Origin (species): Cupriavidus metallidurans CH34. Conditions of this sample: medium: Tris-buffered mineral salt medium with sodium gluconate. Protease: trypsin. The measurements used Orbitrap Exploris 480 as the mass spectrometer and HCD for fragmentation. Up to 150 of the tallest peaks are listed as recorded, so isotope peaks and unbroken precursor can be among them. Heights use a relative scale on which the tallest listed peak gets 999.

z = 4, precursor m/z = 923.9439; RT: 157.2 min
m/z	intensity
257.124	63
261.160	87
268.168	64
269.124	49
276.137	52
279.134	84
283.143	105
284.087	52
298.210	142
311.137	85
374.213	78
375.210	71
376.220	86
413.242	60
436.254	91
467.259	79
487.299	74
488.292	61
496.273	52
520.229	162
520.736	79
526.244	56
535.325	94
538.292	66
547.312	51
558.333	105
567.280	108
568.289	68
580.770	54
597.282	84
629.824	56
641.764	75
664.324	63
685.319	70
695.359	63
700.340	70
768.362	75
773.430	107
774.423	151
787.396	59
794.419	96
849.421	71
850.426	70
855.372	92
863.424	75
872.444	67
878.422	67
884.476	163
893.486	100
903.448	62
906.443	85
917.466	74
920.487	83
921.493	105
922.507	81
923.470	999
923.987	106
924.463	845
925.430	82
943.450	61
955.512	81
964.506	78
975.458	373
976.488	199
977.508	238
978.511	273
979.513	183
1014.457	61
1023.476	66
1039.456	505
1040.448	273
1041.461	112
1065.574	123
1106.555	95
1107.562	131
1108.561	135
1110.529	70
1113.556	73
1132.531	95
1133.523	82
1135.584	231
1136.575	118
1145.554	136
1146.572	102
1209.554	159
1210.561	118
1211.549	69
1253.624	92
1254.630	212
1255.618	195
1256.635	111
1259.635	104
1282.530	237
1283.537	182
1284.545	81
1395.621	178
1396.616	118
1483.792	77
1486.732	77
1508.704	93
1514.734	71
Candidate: LIGDSGEYTC(cam)DALIIATGASAQYLGLPSEEAFM(ox)GR (weak, 60%)
Annotation: 520.23 y9++ | 526.24 y4 | 597.28 y5 | 855.37 y7 | 975.46 y9-CH4SO | 1039.46 y9 | 1209.55 y11 | 1210.56 y11 iso1 | 1282.53 b12 | 1283.54 b12 iso1 | 1284.55 b12 iso2 | 1395.62 b13 | 1396.62 b13 iso1 | 1508.70 b14